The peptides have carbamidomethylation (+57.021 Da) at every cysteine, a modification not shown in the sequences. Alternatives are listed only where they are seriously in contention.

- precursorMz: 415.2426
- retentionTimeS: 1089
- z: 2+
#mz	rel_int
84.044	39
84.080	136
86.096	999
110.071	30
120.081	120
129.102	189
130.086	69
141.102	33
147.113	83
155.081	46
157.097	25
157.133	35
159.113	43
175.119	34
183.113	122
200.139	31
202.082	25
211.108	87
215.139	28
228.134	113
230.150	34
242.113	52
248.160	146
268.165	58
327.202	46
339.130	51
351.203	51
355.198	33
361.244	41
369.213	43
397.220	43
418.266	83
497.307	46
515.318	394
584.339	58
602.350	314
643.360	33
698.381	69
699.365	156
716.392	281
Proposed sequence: INSPGLTK (prob. 0.99)
Modified residues: none
Calculated monoisotopic mass: 828.4705 Da
Backbone bonds with an ion: 7 of 7
Measured neutral mass: 828.471 Da
Order not fixed by the main ion series: none
Peak identities:
84.080 → imm(K-17)
86.096 → imm(L/I)
129.102 → y1-18
130.086 → y1-17
147.113 → y1
155.081 → PG internal
200.139 → a2
202.082 → NS internal
211.108 → b2-17
215.139 → LT internal
228.134 → b2
230.150 → y2-18
242.113 → SPG internal
248.160 → y2
268.165 → PGL internal
355.198 → SPGL internal
361.244 → y3
369.213 → PGLT internal
418.266 → y4
497.307 → y5-18
515.318 → y5
584.339 → y6-18
602.350 → y6
698.381 → y7-18
699.365 → y7-17
716.392 → y7

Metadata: Origin (species): Lathyrus oleraceus. Experimental condition: material: chloroplast membrane fraction; extract: sucrose gradient membrane fraction, in-gel tryptic digest. The enzyme used for digestion was trypsin. Instrument used: Orbitrap Eclipse.